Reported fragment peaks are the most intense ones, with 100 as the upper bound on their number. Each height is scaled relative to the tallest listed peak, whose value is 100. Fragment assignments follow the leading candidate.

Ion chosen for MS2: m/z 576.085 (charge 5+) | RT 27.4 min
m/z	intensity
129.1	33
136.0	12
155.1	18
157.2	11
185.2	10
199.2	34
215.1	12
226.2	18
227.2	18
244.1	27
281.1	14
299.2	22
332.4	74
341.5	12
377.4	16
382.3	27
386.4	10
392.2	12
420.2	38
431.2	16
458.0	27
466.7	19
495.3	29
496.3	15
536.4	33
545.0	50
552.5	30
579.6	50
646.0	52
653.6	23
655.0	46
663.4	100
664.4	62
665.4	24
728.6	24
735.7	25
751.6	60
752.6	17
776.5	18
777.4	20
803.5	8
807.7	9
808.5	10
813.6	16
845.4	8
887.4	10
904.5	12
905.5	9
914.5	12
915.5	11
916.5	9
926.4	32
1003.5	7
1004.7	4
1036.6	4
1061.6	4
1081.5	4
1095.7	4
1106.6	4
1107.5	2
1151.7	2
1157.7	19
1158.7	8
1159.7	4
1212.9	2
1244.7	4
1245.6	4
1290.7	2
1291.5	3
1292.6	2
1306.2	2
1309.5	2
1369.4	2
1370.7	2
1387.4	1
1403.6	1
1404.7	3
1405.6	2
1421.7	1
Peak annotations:
129.1  y1-H2O
226.2  y2-H2O
244.1  y2
332.4  y7++
420.2  y4-H2O
466.7  b8++
495.3  y5
536.4  b15+++
579.6  y12++
655.0  b12++
663.4  y7
728.6  y15++
776.5  y8
803.5  b15++
887.4  y9-NH3
904.5  y9
905.5  y9 isotope
914.5  b8-H2O
1003.5  y10
1106.6  b10
1157.7  y12
1158.7  y12 isotope
1290.7  b12-H2O
1291.5  b12-NH3
1292.6  b12-NH3 isotope
1404.7  b13-NH3
1405.6  b13-NH3 isotope
1421.7  b13
Peptide candidates:
#1 QHEHGTNQSSVCLPSNPGVQLPAGGHPK: secure, 99%
Modified residues: none | Calculated monoisotopic mass: 2875.3784 Da | Share of listed intensity explained: 43% | Backbone bonds with an ion: 12 of 27 | Species: Mus musculus | Order not fixed by the main ion series: Q1-Q8, V11-C12, P14-S15, P17-G18, P22-A23, G24-H26, P27-K28

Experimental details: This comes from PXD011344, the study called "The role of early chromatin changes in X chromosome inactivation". Species sampled: Mus musculus. Sample conditions: strain: TX1072 female embryonic stem cell line or derived clone; material: embryonic stem cell nuclear extract; extract: anti-FLAG immunoprecipitation, on-bead digest. The proteins underwent trypsin digestion. The mass spectrometer used was Orbitrap Fusion, with HCD as the fragmentation method. Fragment masses are of low resolution, good to about 0.5 m/z.